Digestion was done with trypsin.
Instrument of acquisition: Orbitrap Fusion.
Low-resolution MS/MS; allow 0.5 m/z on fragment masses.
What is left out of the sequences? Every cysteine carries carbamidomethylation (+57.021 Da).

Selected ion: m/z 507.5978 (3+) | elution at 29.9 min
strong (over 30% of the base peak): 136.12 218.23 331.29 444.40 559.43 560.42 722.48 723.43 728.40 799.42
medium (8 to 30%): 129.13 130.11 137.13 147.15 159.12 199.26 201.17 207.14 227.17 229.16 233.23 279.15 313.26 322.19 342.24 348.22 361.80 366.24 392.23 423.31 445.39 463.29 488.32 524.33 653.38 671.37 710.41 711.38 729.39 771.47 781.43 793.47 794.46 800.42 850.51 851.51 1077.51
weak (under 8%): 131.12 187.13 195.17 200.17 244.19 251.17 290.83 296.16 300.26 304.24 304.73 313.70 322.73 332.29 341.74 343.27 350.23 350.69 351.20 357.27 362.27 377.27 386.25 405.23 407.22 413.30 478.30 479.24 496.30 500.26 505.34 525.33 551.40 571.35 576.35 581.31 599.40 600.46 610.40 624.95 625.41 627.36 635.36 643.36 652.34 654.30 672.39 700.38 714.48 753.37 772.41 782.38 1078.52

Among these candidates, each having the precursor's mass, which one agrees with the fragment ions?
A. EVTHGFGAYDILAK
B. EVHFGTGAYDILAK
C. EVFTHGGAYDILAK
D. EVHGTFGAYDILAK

Result: D, EVHGTFGAYDILAK. Matches (b and y ions) = 16 for A, 16 for B, 15 for C and 18 for D.

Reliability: high, 99%
Ions assigned:
  129.13 y1-H2O
  136.12 immonium Y
  147.15 y1
  201.17 a2 or y2-NH3
  218.23 y2
  229.16 b2
  313.26 y3-H2O
  331.29 y3
  348.22 b3-H2O
  361.80 y6++
  366.24 b3
  405.23 b4-H2O
  423.31 b4
  444.40 y4
  445.39 y4 iso1
  524.33 b5
  525.33 b5 iso1
  559.43 y5
  560.42 y5 iso1
  652.34 b12++
  653.38 b6-H2O
  654.30 b6-H2O iso1
  671.37 b6
  672.39 b6 iso1
  710.41 b7-H2O
  711.38 b7-H2O iso1
  722.48 y6
  723.43 y6 iso1
  728.40 b7
  729.39 b7 iso1
  781.43 b8-H2O
  782.38 b8-H2O iso1
  793.47 y7
  794.46 y7 iso1
  799.42 b8
  800.42 b8 iso1
  850.51 y8
  851.51 y8 iso1
  1077.51 b10
  1078.52 b10 iso1